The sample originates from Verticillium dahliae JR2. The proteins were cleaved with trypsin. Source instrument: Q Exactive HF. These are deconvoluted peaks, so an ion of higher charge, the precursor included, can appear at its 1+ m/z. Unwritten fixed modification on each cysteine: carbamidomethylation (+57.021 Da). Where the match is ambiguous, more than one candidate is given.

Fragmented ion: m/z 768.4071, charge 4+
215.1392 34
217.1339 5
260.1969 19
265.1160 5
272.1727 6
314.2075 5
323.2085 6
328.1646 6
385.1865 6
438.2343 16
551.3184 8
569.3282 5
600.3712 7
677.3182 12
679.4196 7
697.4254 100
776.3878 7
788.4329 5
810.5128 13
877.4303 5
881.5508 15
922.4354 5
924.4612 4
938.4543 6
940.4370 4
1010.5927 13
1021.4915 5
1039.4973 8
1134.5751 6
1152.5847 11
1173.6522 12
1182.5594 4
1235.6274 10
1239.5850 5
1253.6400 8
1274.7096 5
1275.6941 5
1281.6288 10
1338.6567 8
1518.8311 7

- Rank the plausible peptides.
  {"TLVSIGTHDLDTIEGPFTYEALPPKDIK": "98%"}

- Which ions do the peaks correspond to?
  y2 (260.1969); y5 (600.3712); y6 (697.4254); y7 (810.5128); y8 (881.5508); y9 (1010.5927); y10 (1173.6522); y11 (1274.7096); y13 (1518.8311); y14^2 (788.4329); b2 (215.1392); b3 (314.2075); b11 (1152.5847); b12 (1253.6400); y6-18 (679.4196); b11-18 (1134.5751); b12-18 (1235.6274); internal PPK (323.2085); internal PPKD (438.2343); internal PPKDI (551.3184)

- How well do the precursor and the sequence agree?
  The expected m/z is 768.4050, making the error +2.7 ppm.

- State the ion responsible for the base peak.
  At m/z 697.4254: y6, corresponding to the last 6 residues (PPKDIK), charge 1+.